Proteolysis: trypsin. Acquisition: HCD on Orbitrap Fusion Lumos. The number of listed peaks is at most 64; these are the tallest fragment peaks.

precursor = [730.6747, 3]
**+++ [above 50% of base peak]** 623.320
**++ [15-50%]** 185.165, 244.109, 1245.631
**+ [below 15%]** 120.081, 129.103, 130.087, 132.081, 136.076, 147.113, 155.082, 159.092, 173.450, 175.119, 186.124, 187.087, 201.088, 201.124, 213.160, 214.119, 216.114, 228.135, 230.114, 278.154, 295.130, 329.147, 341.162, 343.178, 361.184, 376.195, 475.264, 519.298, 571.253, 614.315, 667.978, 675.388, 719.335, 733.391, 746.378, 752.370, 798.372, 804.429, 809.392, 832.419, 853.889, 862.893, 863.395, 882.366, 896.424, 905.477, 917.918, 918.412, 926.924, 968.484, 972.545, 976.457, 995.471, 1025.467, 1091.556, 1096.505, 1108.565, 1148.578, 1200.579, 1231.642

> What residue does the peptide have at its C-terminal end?
Arginine, i.e. R.

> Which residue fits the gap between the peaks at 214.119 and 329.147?
Gap of 115.028 observed, consistent with residue mass 115.027 for aspartate (D).

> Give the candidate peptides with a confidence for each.
* NVDFGEYGLVAESGNYVSNR (high)

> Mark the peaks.
175.119 y1; 376.195 y3; 475.264 y4; 752.370 y6; 809.392 y7; 896.424 y8; 1025.467 y9; 1096.505 y10; 214.119 b2; 329.147 b3; 882.366 b8; 186.124 a2; 120.081 F immonium; 136.076 Y immonium
Probable co-eluting peptide: VIPGWTEGVQLMK/2 at m/z 729.39, with 147.113 y1; 213.160 b2; 278.154 y2; 519.298 y4; 675.388 y6; 804.429 y7; 905.477 y8; 1091.556 y9; 1148.578 y10; 1245.631 y11